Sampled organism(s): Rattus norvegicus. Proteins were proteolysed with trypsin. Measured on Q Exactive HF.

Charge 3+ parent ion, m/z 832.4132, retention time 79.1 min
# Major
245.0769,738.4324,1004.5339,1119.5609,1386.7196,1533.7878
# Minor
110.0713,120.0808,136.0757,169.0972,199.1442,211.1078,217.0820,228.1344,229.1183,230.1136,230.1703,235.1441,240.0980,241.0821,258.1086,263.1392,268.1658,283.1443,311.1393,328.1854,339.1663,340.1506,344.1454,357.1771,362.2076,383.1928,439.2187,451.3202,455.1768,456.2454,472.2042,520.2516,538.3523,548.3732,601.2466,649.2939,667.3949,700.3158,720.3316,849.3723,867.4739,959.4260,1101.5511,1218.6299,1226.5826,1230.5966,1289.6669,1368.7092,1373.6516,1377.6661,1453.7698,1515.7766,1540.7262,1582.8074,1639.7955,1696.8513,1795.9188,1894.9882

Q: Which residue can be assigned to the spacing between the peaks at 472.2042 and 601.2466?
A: Delta = 129.0424; match: glutamate (E) (residue mass 129.0426).

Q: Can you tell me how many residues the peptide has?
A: Residue count: 19.

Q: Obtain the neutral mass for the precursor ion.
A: First m/z − 1.00728, then × 3: 2494.218 Da.

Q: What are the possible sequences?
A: DEVQEVVYFPAVDHEAESK(tmtpro), probability 99%

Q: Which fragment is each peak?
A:
immonium H: 110.0713
immonium F: 120.0808
immonium Y: 136.0757
int PA: 169.0972
int VV: 199.1442
int EV-H2O: 211.1078
a2: 217.0820
int VQ: 228.1344
int EV: 229.1183
int QE-CO: 230.1136
int VY-CO: 235.1441
int QE-H2O: 240.0980
b2: 245.0769
int QE: 258.1086
int VY: 263.1392
int PAV: 268.1658
int YF-CO: 283.1443
int YF: 311.1393
int EVV: 328.1854
int EVQ-H2O: 339.1663
b3: 344.1454
int EVQ: 357.1771
int VVY: 362.2076
int PAVD: 383.1928
y1: 451.3202
b4-NH3: 455.1768
int VQEV: 456.2454
b4: 472.2042
int PAVDH: 520.2516
y2: 538.3523
b5: 601.2466
int PAVDHE: 649.2939
y3: 667.3949
b6: 700.3158
y4: 738.4324
y5: 867.4739
y6: 1004.5339
y7-H2O: 1101.5511
y7: 1119.5609
y8: 1218.6299
y9: 1289.6669
y10-H2O: 1368.7092
y10: 1386.7196
y11-H2O: 1515.7766
y11: 1533.7878
y12: 1696.8513
y13: 1795.9188
y14: 1894.9882

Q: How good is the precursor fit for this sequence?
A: Error in ppm: -0.4 (calculated m/z 832.4136).

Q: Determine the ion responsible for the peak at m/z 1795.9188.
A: That's y13 at m/z 1795.9188, in other words the last 13 residues (VYFPAVDHEAESK), charge 1+.

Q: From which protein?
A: Secernin-1 (Scrn1, Q6AY84), residues 33 to 51.

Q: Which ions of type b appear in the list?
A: b2, b3, b4, b5 and b6.